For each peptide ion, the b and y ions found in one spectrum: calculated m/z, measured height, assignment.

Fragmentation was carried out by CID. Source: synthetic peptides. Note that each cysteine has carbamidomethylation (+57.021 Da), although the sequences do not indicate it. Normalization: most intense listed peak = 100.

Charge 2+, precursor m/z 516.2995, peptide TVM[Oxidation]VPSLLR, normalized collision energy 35
175.119;1[y(1)] 201.123;17[b(2)] 288.203;2[y(2)] 293.190;1[y(5)^2+]
348.159;25[b(3)] 401.287;1[y(3)] 416.241;79[y(7)^2+] 447.227;28[b(4)]
465.776;5[y(8)^2+] 488.319;3[y(4)] 544.280;1[b(5)] 585.372;100[y(5)]
631.312;1[b(6)] 684.440;30[y(6)] 744.396;1[b(7)] 831.476;76[y(7)]
857.480;2[b(8)] 930.544;1[y(8)]

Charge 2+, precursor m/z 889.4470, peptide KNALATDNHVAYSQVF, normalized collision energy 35
265.155;1[y(2)] 393.213;1[y(3)] 427.266;2[b(4)] 480.245;2[y(4)]
483.244;1[b(9)^2+] 498.303;4[b(5)] 532.762;2[y(9)^2+] 532.778;2[b(10)^2+]
568.296;4[b(11)^2+] 590.275;1[y(10)^2+] 599.351;2[b(6)] 640.799;1[y(11)^2+]
643.309;3[y(5)] 649.828;8[b(12)^2+] 676.318;1[y(12)^2+] 693.344;4[b(13)^2+]
714.346;14[y(6)] 714.378;14[b(7)] 732.859;1[y(13)^2+] 757.373;44[b(14)^2+]
768.378;1[y(14)^2+] 806.908;100[b(15)^2+] 813.414;2[y(7)] 825.400;2[y(15)^2+]
828.421;3[b(8)] 950.473;3[y(8)] 965.480;6[b(9)] 1064.516;33[y(9)]
1064.548;33[b(10)] 1135.585;20[b(11)] 1179.543;3[y(10)] 1280.591;8[y(11)]
1298.649;18[b(12)] 1351.628;7[y(12)] 1385.681;5[b(13)] 1464.712;2[y(13)]
1513.739;1[b(14)] 1535.749;2[y(14)] 1649.792;2[y(15)]

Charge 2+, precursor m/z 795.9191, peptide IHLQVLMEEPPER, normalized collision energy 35
251.150;15[b(2)] 304.162;1[y(2)] 364.234;26[b(3)] 401.214;4[y(3)]
418.247;1[b(7)^2+] 444.200;2[y(7)^2+] 492.293;11[b(4)] 498.267;100[y(4)]
547.289;2[b(9)^2+] 550.276;3[y(9)^2+] 591.361;35[b(5)] 614.306;2[y(10)^2+]
627.310;25[y(5)] 644.342;1[b(11)^2+] 670.848;3[y(11)^2+] 704.445;40[b(6)]
739.377;23[y(12)^2+] 756.352;31[y(6)] 835.486;19[b(7)] 887.393;50[y(7)]
964.528;27[b(8)] 1000.477;58[y(8)] 1093.571;92[b(9)] 1099.545;29[y(9)]
1190.624;4[b(10)] 1227.604;36[y(10)] 1287.677;1[b(11)] 1340.688;51[y(11)]
1416.719;6[b(12)]

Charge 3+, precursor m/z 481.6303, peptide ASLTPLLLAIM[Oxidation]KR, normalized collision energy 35
152.111;1[y(2)^2+] 159.076;6[b(2)] 175.119;1[y(1)] 272.160;1[b(3)]
282.170;1[y(4)^2+] 303.214;1[y(2)] 317.689;1[y(5)^2+] 373.208;3[b(4)]
374.231;1[y(6)^2+] 430.773;1[y(7)^2+] 450.249;1[y(3)] 470.261;12[b(5)]
487.315;1[y(8)^2+] 535.841;27[y(9)^2+] 563.333;1[y(4)] 583.345;1[b(6)]
586.365;41[y(10)^2+] 634.370;8[y(5)] 634.886;2[b(12)^2+] 642.907;100[y(11)^2+]
686.423;15[y(12)^2+] 696.429;1[b(7)] 747.455;1[y(6)] 809.513;1[b(8)]
860.539;1[y(7)] 973.623;1[y(8)]

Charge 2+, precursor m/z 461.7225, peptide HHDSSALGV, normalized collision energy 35
175.108;23[y(2)] 239.096;1[b(4)^2+] 275.125;1[b(2)] 282.612;1[b(5)^2+]
288.192;10[y(3)] 318.130;2[b(6)^2+] 359.229;2[y(4)] 374.672;30[b(7)^2+]
390.152;3[b(3)] 393.193;1[y(8)^2+] 403.183;100[b(8)^2+] 446.261;1[y(5)]
477.184;1[b(4)] 533.293;1[y(6)] 564.216;2[b(5)] 635.253;25[b(6)]
648.320;1[y(7)] 748.337;55[b(7)] 805.359;13[b(8)]

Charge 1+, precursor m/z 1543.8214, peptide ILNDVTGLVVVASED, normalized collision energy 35
555.314;1[b(5)] 619.293;2[y(6)] 656.361;1[b(6)] 713.383;3[b(7)]
718.362;2[y(7)] 826.467;11[b(8)] 831.446;4[y(8)] 888.467;4[y(9)]
925.535;42[b(9)] 989.515;12[y(10)] 1024.604;68[b(10)] 1088.583;3[y(11)]
1123.672;94[b(11)] 1194.709;100[b(12)] 1281.741;18[b(13)] 1317.653;4[y(13)]
1410.784;28[b(14)]

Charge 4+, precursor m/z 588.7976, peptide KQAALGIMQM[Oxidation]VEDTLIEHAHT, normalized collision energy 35
200.121;1[b(4)^2+] 233.114;3[y(4)^2+] 236.454;1[y(6)^3+] 257.124;2[y(2)]
257.161;2[b(2)] 274.149;1[y(7)^3+] 285.174;1[b(6)^2+] 297.635;1[y(5)^2+]
307.831;1[y(8)^3+] 328.162;12[y(3)] 341.716;14[b(7)^2+] 346.173;1[y(9)^3+]
354.177;2[y(6)^2+] 389.188;3[y(10)^3+] 399.235;10[b(4)] 407.236;7[b(8)^2+]
422.210;3[y(11)^3+] 461.243;13[y(8)^2+] 465.220;5[y(4)] 471.222;14[y(12)^3+]
471.265;14[b(9)^2+] 512.319;20[b(5)] 513.908;20[y(13)^3+] 544.783;38[b(10)^2+]
557.589;100[y(14)^3+] 569.341;53[b(6)] 583.278;2[y(10)^2+] 594.263;3[y(5)]
594.317;3[b(11)^2+] 595.283;2[y(15)^3+] 614.290;15[y(16)^3+] 632.812;80[y(11)^2+]
658.839;3[b(12)^2+] 675.664;8[y(18)^3+] 675.676;8[b(18)^3+] 682.425;63[b(7)]
699.343;7[y(19)^3+] 699.355;7[b(19)^3+] 706.330;47[y(12)^2+] 707.347;17[y(6)]
716.352;5[b(13)^2+] 742.029;5[y(20)^3+] 766.876;7[b(14)^2+] 770.359;56[y(13)^2+]
813.465;15[b(8)] 820.431;2[y(7)] 823.418;18[b(15)^2+] 835.879;70[y(14)^2+]
892.421;2[y(15)^2+] 920.932;3[y(16)^2+] 921.479;4[y(8)] 941.524;2[b(9)]
944.481;3[b(17)^2+] 977.474;1[y(17)^2+] 1036.506;1[y(9)] 1048.511;2[y(19)^2+]
1048.529;2[b(19)^2+] 1088.559;1[b(10)] 1112.541;1[y(20)^2+] 1165.548;1[y(10)]

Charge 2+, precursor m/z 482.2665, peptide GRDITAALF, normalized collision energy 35
166.086;20[y(1)] 214.130;1[b(2)] 221.624;1[b(4)^2+] 279.170;11[y(2)]
307.666;1[b(6)^2+] 329.157;1[b(3)] 343.185;9[b(7)^2+] 350.207;3[y(3)]
399.727;100[b(8)^2+] 421.245;2[y(4)] 442.241;2[b(4)] 453.756;1[y(8)^2+]
522.292;1[y(5)] 543.289;2[b(5)] 614.326;4[b(6)] 635.376;1[y(6)]
685.363;26[b(7)] 750.403;1[y(7)] 798.447;52[b(8)]

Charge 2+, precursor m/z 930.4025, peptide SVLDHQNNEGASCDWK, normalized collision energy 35
300.192;1[b(3)] 333.192;57[y(2)] 415.219;2[b(4)] 448.219;6[y(3)]
476.695;1[y(8)^2+] 519.236;1[b(9)^2+] 533.717;1[y(9)^2+] 547.747;1[b(10)^2+]
552.278;16[b(5)] 583.265;1[b(11)^2+] 608.250;16[y(4)] 626.781;1[b(12)^2+]
654.767;2[y(11)^2+] 680.336;24[b(6)] 695.282;34[y(5)] 706.797;2[b(13)^2+]
723.297;49[y(12)^2+] 764.310;4[b(14)^2+] 766.319;14[y(6)] 780.810;25[y(13)^2+]
794.379;13[b(7)] 823.340;55[y(7)] 837.352;42[y(14)^2+] 857.350;8[b(15)^2+]
908.422;18[b(8)] 952.383;13[y(8)] 1037.465;39[b(9)] 1066.426;20[y(9)]
1094.486;8[b(10)] 1165.523;33[b(11)] 1180.469;41[y(10)] 1252.555;9[b(12)]
1308.527;19[y(11)] 1412.586;7[b(13)] 1445.586;9[y(12)] 1527.613;100[b(14)]
1560.613;5[y(13)] 1673.697;1[y(14)] 1713.692;7[b(15)]

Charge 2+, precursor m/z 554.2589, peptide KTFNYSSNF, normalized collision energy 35
166.086;21[y(1)] 230.150;5[b(2)] 246.134;3[b(4)^2+] 280.129;27[y(2)]
327.666;1[b(5)^2+] 367.161;17[y(3)] 371.182;3[b(6)^2+] 377.218;11[b(3)]
414.698;1[b(7)^2+] 454.193;81[y(4)] 471.719;17[b(8)^2+] 491.261;24[b(4)]
617.257;28[y(5)] 654.325;100[b(5)] 731.299;15[y(6)] 741.357;34[b(6)]
828.389;36[b(7)] 878.368;10[y(7)] 942.432;86[b(8)] 979.416;1[y(8)]

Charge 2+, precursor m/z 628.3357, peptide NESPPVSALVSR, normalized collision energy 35
175.119;1[y(1)] 244.093;25[b(2)] 262.151;3[y(2)] 316.690;1[y(6)^2+]
331.125;14[b(3)] 361.219;4[y(3)] 366.224;1[y(7)^2+] 414.751;1[y(8)^2+]
428.178;1[b(4)] 463.277;100[y(9)^2+] 474.303;3[y(4)] 506.793;19[y(10)^2+]
525.230;1[b(5)] 545.341;3[y(5)] 571.314;2[y(11)^2+] 624.299;1[b(6)]
632.373;2[y(6)] 711.331;2[b(7)] 731.441;1[y(7)] 782.368;2[b(8)]
828.494;10[y(8)] 895.452;3[b(9)] 925.547;84[y(9)] 994.520;5[b(10)]
1012.579;52[y(10)] 1081.552;1[b(11)] 1141.621;1[y(11)]